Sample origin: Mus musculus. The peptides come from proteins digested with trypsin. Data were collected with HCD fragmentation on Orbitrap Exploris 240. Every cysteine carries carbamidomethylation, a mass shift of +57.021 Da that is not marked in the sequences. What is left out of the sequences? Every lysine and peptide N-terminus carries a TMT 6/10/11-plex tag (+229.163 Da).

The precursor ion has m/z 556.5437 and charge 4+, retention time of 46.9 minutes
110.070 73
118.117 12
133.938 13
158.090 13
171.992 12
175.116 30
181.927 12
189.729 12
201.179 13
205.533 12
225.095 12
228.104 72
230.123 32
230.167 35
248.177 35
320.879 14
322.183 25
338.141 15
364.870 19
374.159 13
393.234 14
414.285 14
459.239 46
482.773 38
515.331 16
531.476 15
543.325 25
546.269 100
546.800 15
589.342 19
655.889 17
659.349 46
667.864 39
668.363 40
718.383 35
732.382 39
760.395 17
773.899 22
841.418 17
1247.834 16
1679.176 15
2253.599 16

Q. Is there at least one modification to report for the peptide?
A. No modifications to list.

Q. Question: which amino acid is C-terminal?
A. Arginine, written R.

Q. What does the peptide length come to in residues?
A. 16 residues in total.

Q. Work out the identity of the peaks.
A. 110.070 imm. H, 158.090 y1-NH3, 175.116 y1, 225.095 internal SH, 230.123 y3(2+), 230.167 cleaved tag, 322.183 y2, 364.870 b7(3+), 414.285 b2, 459.239 y3, 482.773 b6(2+), 515.331 a3, 543.325 b3, 546.269 y4, 546.800 b7(2+), 659.349 y5, 667.864 b9(2+), 668.363 b9(2+)+i, 732.382 b10(2+), 760.395 y6, 773.899 b11-H2O(2+)

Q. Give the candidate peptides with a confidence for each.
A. LAEQHRQIEETLSHFR (prob. 99%)

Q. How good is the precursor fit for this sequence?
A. Against the calculated m/z of 556.5513, the error is -13.6 ppm.

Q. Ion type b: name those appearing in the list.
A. b2, b3, b6, b7, b9 and b10.

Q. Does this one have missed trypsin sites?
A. Yes, 1: after R6.